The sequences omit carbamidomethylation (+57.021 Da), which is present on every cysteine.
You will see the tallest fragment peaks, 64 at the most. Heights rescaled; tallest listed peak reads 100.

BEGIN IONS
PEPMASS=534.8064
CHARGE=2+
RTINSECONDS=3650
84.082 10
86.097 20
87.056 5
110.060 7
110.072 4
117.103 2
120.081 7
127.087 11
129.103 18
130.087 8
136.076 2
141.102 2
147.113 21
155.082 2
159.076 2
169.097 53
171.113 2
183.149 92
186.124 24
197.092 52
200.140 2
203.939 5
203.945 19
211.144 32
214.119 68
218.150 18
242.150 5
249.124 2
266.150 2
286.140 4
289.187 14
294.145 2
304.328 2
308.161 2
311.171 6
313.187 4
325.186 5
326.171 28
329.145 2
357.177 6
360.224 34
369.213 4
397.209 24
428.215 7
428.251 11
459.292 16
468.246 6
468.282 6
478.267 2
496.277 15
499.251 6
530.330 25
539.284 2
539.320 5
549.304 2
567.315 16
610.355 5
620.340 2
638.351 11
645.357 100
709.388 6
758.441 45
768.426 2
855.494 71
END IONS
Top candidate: VNPLDAVAAAK (prob. 99%)
Modifications: none
Elemental formula: C47H81N13O15
Calculated monoisotopic mass: 1067.5975 Da
Explained intensity: 82%
Bonds covered: 9 of 10
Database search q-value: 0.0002
Residues whose order the peaks leave open: V1-N2
Peak labels: K-NH3 immonium = 84.082 | L/I immonium = 86.097 | N immonium = 87.056 | y1-H2O = 129.103 | y1-NH3 = 130.087 | y1 = 147.113 | AV internal = 171.113 | PL-CO internal = 183.149 | a2 = 186.124 | b2-NH3 = 197.092 | y2-H2O = 200.140 | PL internal = 211.144 | b2 = 214.119 | y2 = 218.150 | AVA internal = 242.150 | DAV internal = 286.140 | y3 = 289.187 | b3-NH3 = 294.145 | b3 = 311.171 | AVAA internal = 313.187 | NPL internal = 325.186 | PLD internal = 326.171 | DAVA internal = 357.177 | y4 = 360.224 | PLDA internal = 397.209 | y9++ = 428.251 | y5 = 459.292 | PLDAV internal = 496.277 | y6 = 530.330 | b5 = 539.284 | PLDAVA internal = 567.315 | y7 = 645.357 | b7 = 709.388 | y8 = 758.441 | y9 = 855.494

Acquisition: Proteins were digested with trypsin. Instrument used: Q Exactive.